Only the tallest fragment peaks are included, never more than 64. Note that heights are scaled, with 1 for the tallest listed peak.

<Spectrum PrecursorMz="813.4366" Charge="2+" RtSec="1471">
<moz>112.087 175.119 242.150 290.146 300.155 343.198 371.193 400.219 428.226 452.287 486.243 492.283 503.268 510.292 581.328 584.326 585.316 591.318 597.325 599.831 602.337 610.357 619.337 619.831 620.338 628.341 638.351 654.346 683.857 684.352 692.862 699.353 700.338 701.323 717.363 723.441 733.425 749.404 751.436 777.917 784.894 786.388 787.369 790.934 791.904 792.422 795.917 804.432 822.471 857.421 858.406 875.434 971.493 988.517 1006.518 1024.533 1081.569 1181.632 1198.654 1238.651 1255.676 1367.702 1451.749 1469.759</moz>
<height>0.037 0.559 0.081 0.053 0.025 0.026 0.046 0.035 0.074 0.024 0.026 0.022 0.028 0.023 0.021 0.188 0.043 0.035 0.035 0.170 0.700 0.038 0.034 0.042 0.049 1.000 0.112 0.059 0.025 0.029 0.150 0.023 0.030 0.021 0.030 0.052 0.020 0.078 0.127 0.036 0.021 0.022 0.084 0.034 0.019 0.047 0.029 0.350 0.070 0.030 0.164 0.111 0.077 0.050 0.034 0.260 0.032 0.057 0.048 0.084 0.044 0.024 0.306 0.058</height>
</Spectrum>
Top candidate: AGIEGPLLASDVGRDR
Conf.: 99%
Mods: none
Elemental formula: C68H116N22O24
Cleavages seen: 13 of 15
Observed mass: 1624.859 Da
Stretches of unproven order: P6-L7, G13-R14
Fragment ions: imm R-NH3 112.087, y1 175.119, b3 242.150, y2 290.146, int GIE 300.155, a4 343.198, b4 371.193, int DVGR 428.226, y4-NH3 486.243, y4 503.268, y5-H2O 584.326, y5-NH3 585.316, y11-NH3^2+ 591.318, int PLLASD 597.325, y11^2+ 599.831, y5 602.337, a7 610.357, y12-H2O^2+ 619.337, y12-NH3^2+ 619.831, b7-H2O 620.338, y12^2+ 628.341, b7 638.351, y13-H2O^2+ 683.857, y13-NH3^2+ 684.352, y13^2+ 692.862, y6-H2O 699.353, y6-NH3 700.338, y6 717.363, a8 723.441, b8-H2O 733.425, y14^2+ 749.404, b8 751.436, y15^2+ 777.917, y7-H2O 786.388, y7-NH3 787.369, p-H2O^2+ 804.432, b9 822.471, y8-H2O 857.421, y8-NH3 858.406, y8 875.434, y9-NH3 971.493, y9 988.517, b11-H2O 1006.518, b11 1024.533, y11-NH3 1181.632, y11 1198.654, y12-NH3 1238.651, y12 1255.676, y13-NH3 1367.702, b15 1451.749

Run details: Sample source (organism): Homo sapiens. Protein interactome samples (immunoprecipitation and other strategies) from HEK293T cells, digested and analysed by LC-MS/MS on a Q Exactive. Sample details: strain: HEK293T; material: cells; treatment: MAGED2 wild type bait; genotype: MAGED2 wild type. Digested with trypsin. Method used for fragmentation: HCD.